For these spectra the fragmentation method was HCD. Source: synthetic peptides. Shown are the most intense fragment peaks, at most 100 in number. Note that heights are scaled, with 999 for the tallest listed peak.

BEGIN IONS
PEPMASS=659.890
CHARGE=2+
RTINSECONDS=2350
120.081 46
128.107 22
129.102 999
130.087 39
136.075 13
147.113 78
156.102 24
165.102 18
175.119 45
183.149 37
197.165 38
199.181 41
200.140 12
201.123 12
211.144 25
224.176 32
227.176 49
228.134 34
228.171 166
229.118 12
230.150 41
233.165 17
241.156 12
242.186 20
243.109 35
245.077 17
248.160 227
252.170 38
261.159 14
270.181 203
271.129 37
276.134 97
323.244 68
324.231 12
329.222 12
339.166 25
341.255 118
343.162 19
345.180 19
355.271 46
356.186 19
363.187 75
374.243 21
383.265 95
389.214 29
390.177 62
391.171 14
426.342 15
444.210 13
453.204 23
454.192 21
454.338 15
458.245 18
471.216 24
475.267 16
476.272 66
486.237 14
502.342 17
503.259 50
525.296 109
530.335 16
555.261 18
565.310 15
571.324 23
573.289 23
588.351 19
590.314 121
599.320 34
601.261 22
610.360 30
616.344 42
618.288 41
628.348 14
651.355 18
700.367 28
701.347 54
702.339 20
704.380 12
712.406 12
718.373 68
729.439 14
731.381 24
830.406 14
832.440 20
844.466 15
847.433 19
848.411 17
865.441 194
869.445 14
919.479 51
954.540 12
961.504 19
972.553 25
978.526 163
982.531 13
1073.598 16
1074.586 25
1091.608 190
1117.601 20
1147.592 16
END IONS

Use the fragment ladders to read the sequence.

The 2+ precursor at m/z 659.890 corresponds to a neutral mass of 1317.765 Da.

y series, read from the C-terminus, beginning at water plus a proton (19.018):
y1 147.113: +128.095 = K
y2 248.160: +101.047 = T
y3 363.187: +115.027 = D
y4 476.272: +113.085 = L/I
y5 590.314: +114.042 = N
y6 718.373: +128.059 = Q
y7 865.441: +147.068 = F
y8 978.526: +113.085 = L/I
y9 1091.608: +113.082 = L/I
What remains between the final y ion and the whole peptide (MH+)? 227.16 = perhaps K + V (order unknown)

b ladder from the N-terminus, baseline proton = 1.007:
b2 228.171: +227.164 = perhaps K + V (order unknown)
b3 341.255: +113.084 = L/I
b4 454.338: +113.083 = L/I

So far the sequence reads {227.164}LLFQNLDTK, with masses in place of the unread parts. Mass does not tell L from I, so L stands for either.

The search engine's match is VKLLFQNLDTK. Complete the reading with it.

227.164: VK, 227.163 by calculation
Peptide mass: 1317.766 Da (calculated).

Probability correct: 99%
Ions assigned: [(147.113, "y1"), (248.160, "y2"), (363.187, "y3"), (476.272, "y4"), (590.314, "y5"), (718.373, "y6"), (865.441, "y7"), (978.526, "y8"), (1091.608, "y9"), (610.360, "y10++"), (228.171, "b2"), (341.255, "b3"), (454.338, "b4"), (129.102, "y1-H2O"), (130.087, "y1-NH3"), (230.150, "y2-H2O"), (345.180, "y3-H2O"), (573.289, "y5-NH3"), (700.367, "y6-H2O"), (701.347, "y6-NH3"), (847.433, "y7-H2O"), (848.411, "y7-NH3"), (961.504, "y8-NH3"), (1073.598, "y9-H2O"), (1074.586, "y9-NH3"), (211.144, "b2-NH3"), (323.244, "b3-H2O"), (324.231, "b3-NH3"), (426.342, "a4"), (343.162, "int. NLD"), (355.271, "int. KLL"), (374.243, "int. LLF"), (390.177, "int. FQN"), (444.210, "int. NLDT"), (471.216, "int. QNLD"), (502.342, "int. KLLF"), (503.259, "int. LFQN"), (120.081, "immonium F")]